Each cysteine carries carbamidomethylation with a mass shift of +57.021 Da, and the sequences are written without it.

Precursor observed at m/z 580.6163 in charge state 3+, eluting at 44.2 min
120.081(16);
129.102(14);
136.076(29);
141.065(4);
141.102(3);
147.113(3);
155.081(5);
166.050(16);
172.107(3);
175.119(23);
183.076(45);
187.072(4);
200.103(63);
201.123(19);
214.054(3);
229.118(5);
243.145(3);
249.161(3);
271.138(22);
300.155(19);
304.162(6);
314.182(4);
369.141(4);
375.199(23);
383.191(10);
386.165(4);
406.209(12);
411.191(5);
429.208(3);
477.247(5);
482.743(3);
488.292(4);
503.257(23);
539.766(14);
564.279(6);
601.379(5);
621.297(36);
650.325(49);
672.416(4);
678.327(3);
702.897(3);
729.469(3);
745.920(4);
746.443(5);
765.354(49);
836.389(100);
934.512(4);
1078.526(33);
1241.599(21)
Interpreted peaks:
175.119,y1
304.162,y2
375.199,y3
503.257,y4
650.325,y5
765.354,y6
836.389,y7
1078.526,y8
539.766,y8^2
1241.599,y9
621.297,y9^2
200.103,b2
271.138,b3
386.165,b4
183.076,b2-NH3
369.141,b4-NH3
172.107,a2
243.145,a3
187.072,AD internal
201.123,DI-CO internal
229.118,DI internal
300.155,ADI internal
314.182,K[+114.0429]A internal
406.209,YK[+114.0429] internal
429.208,K[+114.0429]AD internal
477.247,YK[+114.0429]A internal
120.081,immonium F
136.076,immonium Y
Ranking:
  AQADIYK[+114.0429]ADFQAER - 99%
PTMs: a diglycine remnant of ubiquitin on K7
Theoretical neutral mass: 1738.8275 Da
Precursor error: -0.2 ppm
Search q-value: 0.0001
Protein's organism: Mus musculus
Measured neutral mass: 1738.827 Da
Residues whose order the peaks leave open: A1-Q2

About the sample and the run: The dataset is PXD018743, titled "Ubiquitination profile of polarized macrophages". The biological source of the sample is Mus musculus. Urea lysis, DTT reduction, iodoacetamide alkylation, trypsin digestion, C18 desalting, K-ε-GG antibody enrichment (PTMScan); nanoLC on 30 cm C18 column, Q Exactive Plus data-dependent top 10, positive mode. The sample: material: macrophages; treatment: vehicle (PBS); extract: K-ε-GG ubiquitin remnant peptide enrichment. Proteolysis: trypsin. Ion dissociation was performed by HCD.